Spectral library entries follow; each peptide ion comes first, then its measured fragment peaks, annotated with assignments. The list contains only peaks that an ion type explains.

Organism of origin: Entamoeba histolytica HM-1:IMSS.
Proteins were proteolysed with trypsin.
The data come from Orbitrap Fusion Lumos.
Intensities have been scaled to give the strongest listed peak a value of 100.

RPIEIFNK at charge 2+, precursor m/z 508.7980
120.081 58 immonium F
129.102 100 y(1)-H2O
130.086 27 y(1)-NH3
147.113 49 y(1)
244.129 14 y(2)-NH3
261.156 30 y(2)
408.225 6 y(3)
468.294 4 a(4)
496.288 34 b(4)
500.285 11 parent-NH3(2+)
581.377 13 a(5)
609.371 41 b(5)
728.444 26 a(6)
756.439 42 b(6)
842.488 10 a(7)
853.457 5 b(7)-NH3
870.482 22 b(7)
ID confidence: 99%

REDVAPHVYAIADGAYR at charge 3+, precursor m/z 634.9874
157.134 3 int AI-CO
158.092 2 y(1)-NH3
175.119 10 y(1)
185.129 2 int AI
207.124 9 int PH-CO
235.120 5 int PH
235.144 4 int VY-CO
244.093 1 int ADG
263.139 3 int VY
321.154 3 y(2)-NH3
334.175 2 int VYA
334.672 7 b(6)(2+)
394.689 2 b(7)-NH3(2+)
401.178 7 b(3)
403.201 100 b(7)(2+)
452.736 31 b(8)(2+)
466.241 31 y(4)
500.247 6 b(4)
534.267 20 b(9)(2+)
543.292 3 a(5)
554.257 1 b(5)-NH3
569.785 20 b(10)(2+)
571.283 63 b(5)
581.268 7 y(5)
626.328 2 b(11)(2+)
652.304 23 y(6)
666.839 2 y(12)(2+)
668.336 20 b(6)
719.359 2 b(13)(2+)
765.388 21 y(7)
777.399 3 a(7)
805.395 17 b(7)
836.425 31 y(8)
876.466 2 a(8)
904.461 2 b(8)
999.488 65 y(9)
1098.557 18 y(10)
1235.614 4 y(11)
ID confidence: 99%

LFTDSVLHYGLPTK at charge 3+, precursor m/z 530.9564
159.113 10 int SV-CO
171.113 8 int GL
187.107 5 int SV
189.087 5 int TD-CO
199.108 8 int PT
217.082 16 int TD
221.129 10 int FT-CO
233.165 100 a(2)
248.160 13 y(2)
249.123 7 int FT
251.151 5 int LH
261.160 18 b(2)
286.103 18 int TDS-H2O
304.114 16 int TDS
327.203 9 y(3)-H2O
345.213 61 y(3)
403.183 7 int TDSV
408.225 13 y(7)(2+)
458.298 5 y(4)
464.765 7 y(8)(2+)
471.235 18 int LHYG
515.319 22 y(5)
557.816 22 y(10)(2+)
615.327 11 y(11)(2+)
656.848 6 y(12)-H2O(2+)
657.347 6 y(12)-H2O(2+) M+1
665.854 35 y(12)(2+)
678.381 36 y(6)
730.381 7 y(13)-H2O(2+)
739.387 10 y(13)(2+)
815.440 43 y(7)
928.524 33 y(8)
1027.595 5 y(9)
1114.624 11 y(10)
1133.555 8 b(10)
1229.650 11 y(11)
ID confidence: 99%

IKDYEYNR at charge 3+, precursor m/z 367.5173
136.076 100 immonium Y
158.092 17 y(1)-NH3
175.119 93 y(1)
242.187 13 b(2)
272.135 17 y(2)-NH3
289.162 42 y(2)
357.213 13 b(3)
452.226 66 y(3)
485.719 13 y(7)-NH3(2+)
494.230 19 y(7)(2+)
563.259 14 y(4)-H2O
581.266 11 y(4)
744.331 16 y(5)
841.350 11 y(6)-H2O
859.355 26 y(6)
ID confidence: 99%

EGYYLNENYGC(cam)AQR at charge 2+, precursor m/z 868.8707
169.061 4 b(2)-H2O
175.119 20 y(1)
187.072 15 b(2)
244.093 4 int NE
249.160 8 int YL-CO
277.156 6 int YL
299.139 10 int YY-CO
303.178 6 y(2)
322.139 4 a(3)
327.134 4 int YY
332.125 5 b(3)-H2O
350.135 39 b(3)
357.178 5 int LNE
374.215 11 y(3)
384.155 8 int GYY
485.204 10 a(4)
495.188 11 b(4)-H2O
513.199 8 b(4)
534.247 8 y(4)
591.267 36 y(5)
754.329 26 y(6)
851.358 8 b(7)-H2O
979.407 6 y(8)-H2O
980.402 7 y(8)-H2O M+1
997.415 35 y(8)
1094.427 15 y(9)-NH3
1111.455 100 y(9)
1207.522 9 y(10)-NH3
1224.541 49 y(10)
1387.604 21 y(11)
ID confidence: 99%